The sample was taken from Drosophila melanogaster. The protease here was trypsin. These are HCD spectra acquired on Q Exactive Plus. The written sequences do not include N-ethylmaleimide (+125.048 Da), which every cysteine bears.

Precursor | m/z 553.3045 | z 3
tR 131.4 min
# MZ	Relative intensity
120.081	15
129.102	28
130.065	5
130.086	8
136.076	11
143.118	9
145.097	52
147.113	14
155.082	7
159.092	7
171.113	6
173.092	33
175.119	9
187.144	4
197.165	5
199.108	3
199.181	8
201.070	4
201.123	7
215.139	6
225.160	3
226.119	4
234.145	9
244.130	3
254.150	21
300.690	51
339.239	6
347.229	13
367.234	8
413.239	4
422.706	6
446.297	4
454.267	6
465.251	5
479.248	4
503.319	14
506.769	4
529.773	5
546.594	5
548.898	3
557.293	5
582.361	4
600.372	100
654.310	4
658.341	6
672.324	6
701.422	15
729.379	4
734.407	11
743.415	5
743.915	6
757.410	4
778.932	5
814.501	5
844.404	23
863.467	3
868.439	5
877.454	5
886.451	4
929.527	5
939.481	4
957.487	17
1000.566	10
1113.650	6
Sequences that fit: {"TAEDKLADLTPGVLSK": 0.99}
Precursor error: -1.1 ppm; Intensity explained: 79%; Source protein: Short stop, isoform H (shot, A1Z9J3); Species: Drosophila melanogaster; Observed mass: 1656.892 Da
Peak assignments:
  129.102 y1-H2O
  130.086 y1-NH3
  145.097 a2
  147.113 y1
  155.082 b2-H2O
  171.113 internal TP-CO
  173.092 b2
  199.108 internal TP
  201.123 internal LS
  215.139 y4-NH3^2
  234.145 y2
  244.130 internal DK
  254.150 internal PGV
  300.690 y6^2
  347.229 y3
  367.234 internal PGVL
  413.239 internal LADL
  422.706 b8^2
  446.297 y4
  454.267 internal PGVLS
  479.248 b9^2
  503.319 y5
  529.773 b10^2
  582.361 y6-H2O
  600.372 y6
  658.341 b6
  701.422 y7
  729.379 b7
  734.407 y14-H2O^2
  743.415 y14^2
  743.915 y14^2 isotope
  778.932 y15^2
  814.501 y8
  844.404 b8
  929.527 y9
  939.481 b9-H2O
  957.487 b9
  1000.566 y10
  1113.650 y11